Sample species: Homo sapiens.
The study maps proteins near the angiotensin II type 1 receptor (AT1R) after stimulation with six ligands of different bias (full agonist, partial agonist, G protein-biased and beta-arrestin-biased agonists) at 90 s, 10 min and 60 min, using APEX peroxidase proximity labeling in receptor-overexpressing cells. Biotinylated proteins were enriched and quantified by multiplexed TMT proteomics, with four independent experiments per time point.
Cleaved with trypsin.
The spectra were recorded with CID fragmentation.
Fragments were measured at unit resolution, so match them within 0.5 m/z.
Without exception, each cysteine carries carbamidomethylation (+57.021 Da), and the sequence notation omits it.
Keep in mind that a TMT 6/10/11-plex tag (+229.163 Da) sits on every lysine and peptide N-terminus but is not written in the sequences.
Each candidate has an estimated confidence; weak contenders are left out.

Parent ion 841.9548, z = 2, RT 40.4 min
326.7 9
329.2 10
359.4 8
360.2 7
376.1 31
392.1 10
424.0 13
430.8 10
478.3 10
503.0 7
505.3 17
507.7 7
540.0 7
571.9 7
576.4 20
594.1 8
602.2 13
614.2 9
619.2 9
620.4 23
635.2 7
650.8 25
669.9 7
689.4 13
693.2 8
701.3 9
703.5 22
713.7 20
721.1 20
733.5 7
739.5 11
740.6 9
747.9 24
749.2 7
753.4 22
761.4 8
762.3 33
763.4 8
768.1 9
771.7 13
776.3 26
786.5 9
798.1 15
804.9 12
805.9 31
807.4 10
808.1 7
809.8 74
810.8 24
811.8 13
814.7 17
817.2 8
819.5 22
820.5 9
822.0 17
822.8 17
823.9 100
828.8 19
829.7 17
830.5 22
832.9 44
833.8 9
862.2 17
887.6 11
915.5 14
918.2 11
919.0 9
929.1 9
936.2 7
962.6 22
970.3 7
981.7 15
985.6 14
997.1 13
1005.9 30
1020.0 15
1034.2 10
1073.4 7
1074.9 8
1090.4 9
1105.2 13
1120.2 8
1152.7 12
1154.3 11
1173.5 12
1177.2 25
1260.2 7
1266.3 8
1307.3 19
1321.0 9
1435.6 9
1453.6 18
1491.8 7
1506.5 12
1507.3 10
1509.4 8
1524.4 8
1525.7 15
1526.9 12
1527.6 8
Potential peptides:
1) EFSQTLENEK, probability 0.99
Molecular formula: C68[13C]8H121N15[15N]2O25
Calculated monoisotopic mass: 1681.8929 Da
Share of listed intensity explained: 15%
From protein: Golgin subfamily B member 1 (GOLGB1, Q14789)
Organism: Homo sapiens
Annotated peaks:
- 376.1: y1
- 619.2: y3
- 747.9: y4
- 1090.4: y7
- 1177.2: y8
- 721.1: b4
- 822.0: b5
- 1307.3: b9
- 1073.4: y7-NH3
- 918.2: b6-NH3
- 693.2: a4
- 832.9: precursor-H2O^2+